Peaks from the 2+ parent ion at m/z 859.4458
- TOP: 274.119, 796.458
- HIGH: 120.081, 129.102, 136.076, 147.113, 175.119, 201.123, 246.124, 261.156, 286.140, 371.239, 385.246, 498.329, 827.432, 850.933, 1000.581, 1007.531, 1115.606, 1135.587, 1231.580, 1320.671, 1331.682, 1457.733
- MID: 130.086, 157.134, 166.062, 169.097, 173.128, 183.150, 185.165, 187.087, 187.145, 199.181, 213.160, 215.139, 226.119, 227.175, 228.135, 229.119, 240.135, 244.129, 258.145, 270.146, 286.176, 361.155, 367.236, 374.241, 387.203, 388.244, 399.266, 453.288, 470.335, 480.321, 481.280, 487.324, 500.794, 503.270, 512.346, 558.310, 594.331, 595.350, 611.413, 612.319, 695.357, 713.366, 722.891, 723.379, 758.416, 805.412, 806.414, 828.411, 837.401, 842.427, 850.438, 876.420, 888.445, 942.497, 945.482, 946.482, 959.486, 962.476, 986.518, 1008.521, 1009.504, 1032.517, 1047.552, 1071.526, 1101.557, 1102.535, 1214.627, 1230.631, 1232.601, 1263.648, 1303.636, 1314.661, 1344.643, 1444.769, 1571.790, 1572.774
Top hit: SWITDN[Deamidated]ERVEILNK (very high)
Chemical formula: C75H120N20O26
Precursor error: +5.1 ppm
Share of listed intensity explained: 34%
Backbone bonds with an ion: 9 of 13
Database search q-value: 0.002
Measured neutral mass: 1716.877 Da
Order not shown by the fragments: S1-W2, E7-E10
Peak assignments:
- b2, 274.119
- y1-H2O, 129.102
- y8, 1000.581
- a2, 246.124
- y2, 261.156
- y11, 1331.682
- prec-NH3++, 850.933
- y9, 1115.606
- y1, 147.113
- b12, 1457.733
- prec-H2O++, 850.438
- y12++, 722.891
- b3, 387.203
- b11, 1344.643
- y12, 1444.769
- y8++, 500.794
- y1-NH3, 130.086
- y3, 374.241
- y2-NH3, 244.129
- y10, 1230.631
- b13, 1571.790
- y11-NH3, 1314.661
- y9++, 558.310
- y4, 487.324

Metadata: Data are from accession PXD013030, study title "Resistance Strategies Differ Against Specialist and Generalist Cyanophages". Conditions of this sample: organism: Synechococcus; treatment: cyanophage infection. Protease used: trypsin. The fragmentation method was HCD, and the measurements were made on Q Exactive.